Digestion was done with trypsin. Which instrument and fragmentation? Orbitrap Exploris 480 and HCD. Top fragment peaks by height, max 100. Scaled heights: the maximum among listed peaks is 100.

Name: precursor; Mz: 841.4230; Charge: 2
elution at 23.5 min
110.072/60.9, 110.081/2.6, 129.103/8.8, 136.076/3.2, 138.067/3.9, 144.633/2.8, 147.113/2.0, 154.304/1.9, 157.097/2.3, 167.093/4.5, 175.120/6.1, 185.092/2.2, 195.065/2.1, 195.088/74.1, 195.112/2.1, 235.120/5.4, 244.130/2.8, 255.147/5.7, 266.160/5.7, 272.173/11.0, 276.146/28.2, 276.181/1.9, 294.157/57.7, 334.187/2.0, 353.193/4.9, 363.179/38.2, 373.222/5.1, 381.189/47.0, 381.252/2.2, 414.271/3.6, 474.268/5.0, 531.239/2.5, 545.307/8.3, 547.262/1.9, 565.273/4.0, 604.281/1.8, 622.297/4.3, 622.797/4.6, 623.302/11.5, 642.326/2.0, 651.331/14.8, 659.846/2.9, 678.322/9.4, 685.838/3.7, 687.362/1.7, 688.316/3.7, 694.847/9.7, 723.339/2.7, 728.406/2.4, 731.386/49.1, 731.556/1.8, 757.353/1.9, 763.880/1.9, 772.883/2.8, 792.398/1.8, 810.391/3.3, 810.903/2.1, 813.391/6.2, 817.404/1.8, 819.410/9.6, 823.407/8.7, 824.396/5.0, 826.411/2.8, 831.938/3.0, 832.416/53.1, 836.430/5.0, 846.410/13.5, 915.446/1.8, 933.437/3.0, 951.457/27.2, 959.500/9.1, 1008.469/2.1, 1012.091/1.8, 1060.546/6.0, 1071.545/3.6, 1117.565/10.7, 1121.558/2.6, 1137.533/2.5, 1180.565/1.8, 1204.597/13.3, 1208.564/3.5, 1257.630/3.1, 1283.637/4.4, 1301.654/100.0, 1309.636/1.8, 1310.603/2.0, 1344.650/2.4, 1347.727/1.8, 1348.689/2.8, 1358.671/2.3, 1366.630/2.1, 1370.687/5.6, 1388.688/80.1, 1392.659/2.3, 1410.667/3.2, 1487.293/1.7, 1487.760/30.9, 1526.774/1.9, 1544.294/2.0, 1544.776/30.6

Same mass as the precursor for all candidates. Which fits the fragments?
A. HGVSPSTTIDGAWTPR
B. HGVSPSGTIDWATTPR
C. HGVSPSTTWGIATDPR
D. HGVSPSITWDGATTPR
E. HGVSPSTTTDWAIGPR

B fits best.

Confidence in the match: firm
Identified fragments: y12 (1301.654) | y13 (1388.688) | b2 (195.088) | H immonium (110.072) | b3 (294.157) | prec-H2O^2 (832.416) | y6 (731.386) | b4 (381.189) | b4-H2O (363.179) | y14 (1487.760) | y15 (1544.776) | b3-H2O (276.146) | b10 (951.457) | y12^2 (651.331) | y7 (846.410) | y11 (1204.597) | y2 (272.173) | y10 (1117.565) | y13^2 (694.847) | y8 (959.500) | internal GV-CO (129.103) | y5 (545.307) | y1 (175.120) | y9 (1060.546) | y2-NH3 (255.147) | a3 (266.160) | y13-H2O (1370.687) | y3 (373.222) | b9 (836.430) | y4 (474.268) | a4 (353.193) | a2 (167.093) | y12-H2O (1283.637) | b7 (622.297) | b6 (565.273) | y13-H2O^2 (685.838) | b12 (1208.564) | b14 (1410.667) | b10-H2O (933.437) | y15^2 (772.883) | internal GVS (244.130) | b8 (723.339) | b11 (1137.533) | internal GV (157.097) | b14-H2O (1392.659) | internal SP (185.092) | y12-H2O^2 (642.326) | y15-H2O^2 (763.880) | y15-H2O (1526.774) | b6-H2O (547.262) | b13 (1309.636) | b7-H2O (604.281)